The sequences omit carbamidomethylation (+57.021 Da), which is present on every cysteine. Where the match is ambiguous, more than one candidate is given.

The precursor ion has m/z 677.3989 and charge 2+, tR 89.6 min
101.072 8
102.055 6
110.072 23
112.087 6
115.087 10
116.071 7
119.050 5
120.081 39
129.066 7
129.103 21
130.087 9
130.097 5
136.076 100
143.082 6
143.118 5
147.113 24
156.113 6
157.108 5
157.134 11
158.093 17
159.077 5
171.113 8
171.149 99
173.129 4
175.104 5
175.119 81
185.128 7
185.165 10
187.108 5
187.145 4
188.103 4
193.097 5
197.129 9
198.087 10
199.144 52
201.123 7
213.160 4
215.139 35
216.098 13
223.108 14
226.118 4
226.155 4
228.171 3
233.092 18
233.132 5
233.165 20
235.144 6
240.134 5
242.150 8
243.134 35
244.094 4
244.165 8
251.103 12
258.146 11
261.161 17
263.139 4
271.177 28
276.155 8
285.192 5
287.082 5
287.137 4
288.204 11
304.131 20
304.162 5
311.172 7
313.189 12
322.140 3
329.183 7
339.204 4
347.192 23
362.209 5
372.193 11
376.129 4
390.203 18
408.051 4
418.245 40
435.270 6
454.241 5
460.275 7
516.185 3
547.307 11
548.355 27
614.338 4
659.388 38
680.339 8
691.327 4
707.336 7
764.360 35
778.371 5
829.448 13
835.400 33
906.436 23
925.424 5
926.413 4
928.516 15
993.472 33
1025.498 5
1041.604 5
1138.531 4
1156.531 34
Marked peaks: 112.087 is Imm-R-NH3, 143.118 is a(2)+, 157.108 is y(1)-H2O+, 158.093 is y(1)-NH3+, 171.113 is b(2)+, 175.119 is y(1)+, 242.150 is b(3)+, 285.192 is a(4)+, 313.189 is b(4)+, 829.448 is y(8)+, 928.516 is y(9)+, 1041.604 is y(10)+
Matches: {"LGAAIVGGPDTVKR": "very likely, 90%"}
PTMs: none; Elemental formula: C59H104N18O18; Error: +4.2 ppm; Intensity explained: 13%; Cleavages seen: 6 of 13; Source protein: Luciferase family oxidoreductase, group 1 (L490_2844, A0ABR4RB86); Taxon: Bordetella bronchiseptica; Measured neutral mass: 1352.783 Da
Probably co-isolated: VVYSAAGCSIAEK, charge 2, m/z 677.84; its peaks: 147.113 is y(1)+, 199.144 is b(2)+, 276.155 is y(2)+, 347.192 is y(3)+, 362.209 is b(3)+, 460.275 is y(4)+, 547.307 is y(5)+, 707.336 is y(6)+, 764.360 is y(7)+, 835.400 is y(8)+, 906.436 is y(9)+, 993.472 is y(10)+, 1156.531 is y(11)+

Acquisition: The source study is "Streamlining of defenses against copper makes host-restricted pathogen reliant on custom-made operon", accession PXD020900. The sample material stems from Bordetella bronchiseptica. Sample conditions: material: cells; medium: Stainer-Scholte medium. For digestion, trypsin was used. The experiment used Q Exactive as its mass spectrometer.